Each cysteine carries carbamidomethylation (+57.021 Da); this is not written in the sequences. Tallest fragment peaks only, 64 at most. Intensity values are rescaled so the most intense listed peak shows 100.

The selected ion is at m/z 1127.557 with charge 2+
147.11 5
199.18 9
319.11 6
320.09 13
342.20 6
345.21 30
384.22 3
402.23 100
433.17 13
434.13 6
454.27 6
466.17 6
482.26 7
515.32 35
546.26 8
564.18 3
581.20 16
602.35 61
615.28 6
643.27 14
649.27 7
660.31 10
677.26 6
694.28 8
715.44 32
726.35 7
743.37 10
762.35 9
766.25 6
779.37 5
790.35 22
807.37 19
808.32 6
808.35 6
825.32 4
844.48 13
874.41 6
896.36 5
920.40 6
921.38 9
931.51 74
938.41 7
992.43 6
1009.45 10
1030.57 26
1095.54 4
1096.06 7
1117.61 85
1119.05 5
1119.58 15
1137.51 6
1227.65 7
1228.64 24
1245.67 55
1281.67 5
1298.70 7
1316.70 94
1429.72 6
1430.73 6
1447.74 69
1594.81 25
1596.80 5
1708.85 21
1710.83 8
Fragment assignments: 147.11 is y1 | 345.21 is y3 | 402.23 is y4 | 515.32 is y5 | 602.35 is y6 | 715.44 is y7 | 844.48 is y8 | 931.51 is y9 | 1030.57 is y10 | 1117.61 is y11 | 1245.67 is y12 | 1316.70 is y13 | 1447.74 is y14 | 1594.81 is y15 | 1708.85 is y16 | 342.20 is b3 | 546.26 is b5 | 660.31 is b6 | 807.37 is b7 | 938.41 is b8 | 1009.45 is b9 | 1137.51 is b10 | 384.22 is y4-H2O | 1227.65 is y12-H2O | 1228.64 is y12-NH3 | 1298.70 is y13-H2O | 1429.72 is y14-H2O | 1430.73 is y14-NH3 | 482.26 is b5-CH4SO | 643.27 is b6-NH3 | 743.37 is b7-CH4SO | 790.35 is b7-NH3 | 874.41 is b8-CH4SO | 920.40 is b8-H2O | 921.38 is b8-NH3 | 992.43 is b9-NH3 | 199.18 is a2 | 779.37 is a7 | 1119.05 is parent-NH3²⁺ | 319.11 is internal-GM[+15.9949]N | 320.09 is internal-DGM[+15.9949] | 433.17 is internal-LDGM[+15.9949] | 434.13 is internal-DGM[+15.9949]N | 466.17 is internal-GM[+15.9949]NF
Assignment: LLDGM[+15.9949]NFMAQSVSELSLGPTK (0.99)
Modifications: oxidation on M5; Explained intensity: 88%; Backbone bonds with an ion: 16 of 20; Source protein: Zinc finger FYVE domain-containing protein 1 (ZFYVE1, Q9HBF4); Residues: 560-580; Species: Homo sapiens; Residues whose order the peaks leave open: L1-D3, G4-M5, P19-T20

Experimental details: The sample derives from Homo sapiens. For digestion, trypsin was used. The method of fragmentation was HCD.